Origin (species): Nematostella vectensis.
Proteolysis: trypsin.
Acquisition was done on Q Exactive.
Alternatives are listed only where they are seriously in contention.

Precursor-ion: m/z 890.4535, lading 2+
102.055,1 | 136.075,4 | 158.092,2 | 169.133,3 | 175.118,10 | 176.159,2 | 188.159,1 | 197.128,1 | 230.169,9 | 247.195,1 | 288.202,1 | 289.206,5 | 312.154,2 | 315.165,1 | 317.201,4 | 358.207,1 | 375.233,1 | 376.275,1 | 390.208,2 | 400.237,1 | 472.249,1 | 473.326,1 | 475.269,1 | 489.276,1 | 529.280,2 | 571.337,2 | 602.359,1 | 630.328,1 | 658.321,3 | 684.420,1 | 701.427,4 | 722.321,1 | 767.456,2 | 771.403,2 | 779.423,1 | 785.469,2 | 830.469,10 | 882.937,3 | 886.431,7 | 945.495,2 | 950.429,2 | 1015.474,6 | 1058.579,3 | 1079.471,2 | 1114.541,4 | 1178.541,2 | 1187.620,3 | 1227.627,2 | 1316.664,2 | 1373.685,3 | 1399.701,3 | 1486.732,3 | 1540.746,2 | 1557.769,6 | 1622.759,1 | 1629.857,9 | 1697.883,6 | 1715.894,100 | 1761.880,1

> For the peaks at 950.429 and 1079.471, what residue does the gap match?
The residue mass of glutamate (E) is 129.043, which matches the gap of 129.042.

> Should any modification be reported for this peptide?
Yes, the peptide is modified: a TMT 6/10/11-plex tag on the N-terminus and oxidation on M2.

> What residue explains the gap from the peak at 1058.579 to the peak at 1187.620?
Difference 129.041, in line with glutamate (E) (residue mass 129.043).

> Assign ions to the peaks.
- 102.055: Imm-E
- 158.092: y1-NH3
- 175.118: y1
- 230.169: whole tag
- 288.202: y2
- 289.206: a1
- 315.165: internal-INS
- 317.201: b1
- 358.207: y3-NH3
- 375.233: y3
- 400.237: b2-CH4SO
- 472.249: y4-NH3
- 489.276: y4
- 529.280: b3-CH4SO
- 602.359: y5
- 658.321: b4-CH4SO
- 701.427: y6
- 722.321: b4
- 771.403: b5-CH4SO
- 830.469: y7
- 886.431: b6-CH4SO
- 945.495: y8
- 950.429: b6
- 1015.474: b7-CH4SO
- 1058.579: y9
- 1079.471: b7
- 1114.541: b8-CH4SO
- 1178.541: b8
- 1187.620: y10
- 1227.627: b9-CH4SO
- 1316.664: y11
- 1399.701: y12-CH4SO

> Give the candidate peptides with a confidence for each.
[TMT6plex]-SM[Oxidation]EELDEVINSLR
Confidence in the match: very high, 99%
Other candidates: none in contention

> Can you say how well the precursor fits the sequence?
theoretical_mz=890.4534; error=+0.1 ppm.

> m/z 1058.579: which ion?
m/z 1058.579 is due to y9, that is, the last 9 residues (LDEVINSLR), charge 1+.

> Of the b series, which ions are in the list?
b1, b4, b6, b7 and b8.

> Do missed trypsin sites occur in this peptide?
Zero missed sites.